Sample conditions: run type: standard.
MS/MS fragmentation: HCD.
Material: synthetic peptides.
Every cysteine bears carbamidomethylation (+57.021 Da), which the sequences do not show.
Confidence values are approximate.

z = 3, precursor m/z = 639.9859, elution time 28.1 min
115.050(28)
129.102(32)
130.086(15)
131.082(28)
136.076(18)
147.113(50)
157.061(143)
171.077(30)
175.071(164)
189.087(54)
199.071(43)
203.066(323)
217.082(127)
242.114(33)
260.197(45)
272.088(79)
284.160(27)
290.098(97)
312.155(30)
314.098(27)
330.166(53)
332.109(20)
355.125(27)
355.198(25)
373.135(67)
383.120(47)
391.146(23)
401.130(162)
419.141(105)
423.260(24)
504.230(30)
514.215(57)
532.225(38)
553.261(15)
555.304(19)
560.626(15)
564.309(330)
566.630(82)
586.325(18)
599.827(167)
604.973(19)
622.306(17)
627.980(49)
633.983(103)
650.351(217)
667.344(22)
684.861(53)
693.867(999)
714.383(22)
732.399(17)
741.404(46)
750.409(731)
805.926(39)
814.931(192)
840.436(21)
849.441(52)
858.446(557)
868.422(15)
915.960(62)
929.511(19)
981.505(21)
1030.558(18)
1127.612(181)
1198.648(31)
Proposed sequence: SDSELSTAPTSKQYYLK 0.99
Formula: C84H132N20O31 | Precursor mass error: -0.5 ppm | Intensity explained: 88% | Neutral mass: 1916.936 Da | Order not fixed by the main ion series: S11-K12
Assigned peaks:
129.10,y1-H2O
130.09,y1-NH3
136.08,imm. Y
147.11,y1
171.08,ST-H2O internal
175.07,a2
189.09,ST internal
199.07,SE-H2O internal
203.07,b2
217.08,SE internal
260.20,y2
272.09,b3-H2O
290.10,b3
312.16,SEL-H2O internal
314.10,DSE-H2O internal
330.17,SEL internal
332.11,DSE internal
391.15,a4
401.13,b4-H2O
419.14,b4
423.26,y3
504.23,a5
514.22,b5-H2O
532.23,b5
555.30,y9-H2O 2+
564.31,y9 2+
586.33,y4
599.83,y10 2+
633.98,precursor-H2O 3+
650.35,y11 2+
684.86,y12-H2O 2+
693.87,y12 2+
714.38,y5
741.40,y13-H2O 2+
750.41,y13 2+
805.93,y14-H2O 2+
814.93,y14 2+
849.44,y15-H2O 2+
858.45,y15 2+
915.96,y16 2+
929.51,y7
1030.56,y8
1127.61,y9
1198.65,y10